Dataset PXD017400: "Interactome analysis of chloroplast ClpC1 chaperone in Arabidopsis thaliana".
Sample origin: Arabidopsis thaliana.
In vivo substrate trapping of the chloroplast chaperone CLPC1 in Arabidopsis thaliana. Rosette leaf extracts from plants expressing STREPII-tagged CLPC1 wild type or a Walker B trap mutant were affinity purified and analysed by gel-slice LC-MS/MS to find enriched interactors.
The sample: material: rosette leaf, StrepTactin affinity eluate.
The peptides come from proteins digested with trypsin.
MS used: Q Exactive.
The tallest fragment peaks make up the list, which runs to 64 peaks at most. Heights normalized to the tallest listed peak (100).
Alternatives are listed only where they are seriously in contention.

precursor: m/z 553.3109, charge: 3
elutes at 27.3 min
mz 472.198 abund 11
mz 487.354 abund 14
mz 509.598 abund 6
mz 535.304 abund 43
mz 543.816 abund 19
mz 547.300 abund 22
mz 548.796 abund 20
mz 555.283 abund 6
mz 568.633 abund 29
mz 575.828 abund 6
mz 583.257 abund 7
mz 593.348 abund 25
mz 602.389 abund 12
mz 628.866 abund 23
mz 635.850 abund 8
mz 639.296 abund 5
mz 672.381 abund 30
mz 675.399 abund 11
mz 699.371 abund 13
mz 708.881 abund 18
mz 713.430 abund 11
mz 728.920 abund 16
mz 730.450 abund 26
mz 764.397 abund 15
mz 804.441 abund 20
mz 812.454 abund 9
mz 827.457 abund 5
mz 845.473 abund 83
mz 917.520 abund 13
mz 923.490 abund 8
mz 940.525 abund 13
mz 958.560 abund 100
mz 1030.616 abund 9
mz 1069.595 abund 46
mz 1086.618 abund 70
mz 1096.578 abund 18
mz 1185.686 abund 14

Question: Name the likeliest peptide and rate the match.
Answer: SNLSAVQIDQDLKVK [almost certain]

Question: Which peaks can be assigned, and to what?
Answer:
y9-NH3²⁺	535.304
y9²⁺	543.816
b6-NH3	555.283
y10²⁺	593.348
y5	602.389
y11²⁺	628.866
y12²⁺	672.381
y13²⁺	728.920
y6	730.450
y7-H2O	827.457
y7	845.473
y8	958.560
y9-NH3	1069.595
y9	1086.618
y10	1185.686

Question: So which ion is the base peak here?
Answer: The ion y8 gives the peak at m/z 958.560; it corresponds to the last 8 residues (IDQDLKVK), charge 1+.

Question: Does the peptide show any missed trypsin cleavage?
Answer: Yes: after K13 (1 in all).